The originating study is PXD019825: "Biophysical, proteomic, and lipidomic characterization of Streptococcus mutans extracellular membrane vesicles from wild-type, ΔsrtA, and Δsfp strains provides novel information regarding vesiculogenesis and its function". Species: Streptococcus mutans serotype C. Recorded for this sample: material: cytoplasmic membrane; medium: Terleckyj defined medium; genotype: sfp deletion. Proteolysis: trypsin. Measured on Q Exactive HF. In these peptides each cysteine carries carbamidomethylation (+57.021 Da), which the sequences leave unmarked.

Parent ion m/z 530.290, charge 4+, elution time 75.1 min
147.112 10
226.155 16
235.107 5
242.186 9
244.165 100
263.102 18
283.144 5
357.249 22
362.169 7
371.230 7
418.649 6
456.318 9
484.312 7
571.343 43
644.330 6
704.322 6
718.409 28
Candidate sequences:
1) LKEIKQM[Oxidation]EVDGIFDVLPK [very likely]
Modifications: oxidation on M7; Formula: C96H160N22O29S; Share of listed intensity explained: 94%; Cleavages seen: 10 of 17; Protein match: Small ribosomal subunit protein uS2 (rpsB, Q8DS11); Protein positions: 114-131; Organism: Streptococcus mutans
Identified fragments: 147.112 y1 | 244.165 y2 | 357.249 y3 | 456.318 y4 | 571.343 y5 | 718.409 y6 | 242.186 b2 | 371.230 b3 | 484.312 b4 | 644.330 b11 2+ | 226.155 y2-H2O | 235.107 FD-CO internal | 263.102 FD internal | 362.169 FDV internal